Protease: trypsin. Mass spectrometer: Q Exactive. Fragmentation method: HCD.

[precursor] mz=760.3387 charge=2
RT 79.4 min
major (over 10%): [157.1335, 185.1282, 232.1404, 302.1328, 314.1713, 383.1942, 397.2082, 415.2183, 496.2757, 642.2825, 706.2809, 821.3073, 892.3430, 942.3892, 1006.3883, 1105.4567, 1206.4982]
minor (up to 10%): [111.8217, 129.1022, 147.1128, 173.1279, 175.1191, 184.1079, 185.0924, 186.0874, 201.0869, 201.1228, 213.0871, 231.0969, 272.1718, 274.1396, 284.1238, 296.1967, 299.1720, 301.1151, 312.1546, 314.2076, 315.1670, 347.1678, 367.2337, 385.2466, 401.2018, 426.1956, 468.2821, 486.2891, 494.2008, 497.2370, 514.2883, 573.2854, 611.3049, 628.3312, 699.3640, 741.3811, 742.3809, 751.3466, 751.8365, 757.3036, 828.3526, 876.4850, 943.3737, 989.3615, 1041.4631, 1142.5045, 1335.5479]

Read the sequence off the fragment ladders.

Since the precursor at m/z 760.3387 has charge 2+, its neutral mass is 1518.663 Da.

y series, reading in from the C-terminus, initial value water plus a proton (19.018):
y1 175.1191: +156.1013 = R
y2 232.1404: +57.0213 = G
y3 347.1678: +115.0274 = D
y4 494.2008: +147.0330 = M(+15.99)
y6 706.2809: +212.0801 = a gap, perhaps D + P
y7 821.3073: +115.0264 = D
y8 892.3430: +71.0357 = A
y9 1006.3883: +114.0453 = N
y10 1105.4567: +99.0684 = V
y11 1206.4982: +101.0415 = T
y12 1335.5479: +129.0497 = E
Between the last y ion and the whole peptide (MH+): 184.12 = a gap, perhaps A + L/I

b-ion series, N-terminus onward, starting at 1.007 (a proton):
b2 185.1282: +184.1209 = a gap, perhaps A + L/I
b3 314.1713: +129.0431 = E
b4 415.2183: +101.0470 = T
b5 514.2883: +99.0700 = V
b6 628.3312: +114.0429 = N
b7 699.3640: +71.0328 = A

Reading, N- to C-terminus: [184.1209 Da]ETVNAD[212.0801 Da]M[Oxidation]DGR (unresolved stretches are given as masses).

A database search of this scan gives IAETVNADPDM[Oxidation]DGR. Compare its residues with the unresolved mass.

Gap 184.1209 -> IA (184.121)
Gap 212.0801 -> PD (212.080)
Its calculated mass is 1518.662 Da, and the precursor gives 1518.663.

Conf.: near certain, 99%
Peak annotations: 175.12: y1, 232.14: y2, 347.17: y3, 494.20: y4, 706.28: y6, 821.31: y7, 892.34: y8, 1006.39: y9, 1105.46: y10, 1206.50: y11, 1335.55: y12, 185.13: b2, 314.17: b3, 415.22: b4, 514.29: b5, 628.33: b6, 699.36: b7, 642.28: y6-64, 828.35: y8-64, 942.39: y9-64, 989.36: y9-17, 1041.46: y10-64, 1142.50: y11-64, 397.21: b4-18, 496.28: b5-18, 611.30: b6-17, 157.13: a2, 486.29: a5, 173.13: int(TV-28), 185.09: int(DP-28), 186.09: int(NA), 201.09: int(AE), 201.12: int(TV), 213.09: int(DP), 231.10: int(ET), 284.12: int(ADP), 301.12: int(NAD), 302.13: int(AET), 315.17: int(TVN), 401.20: int(AETV)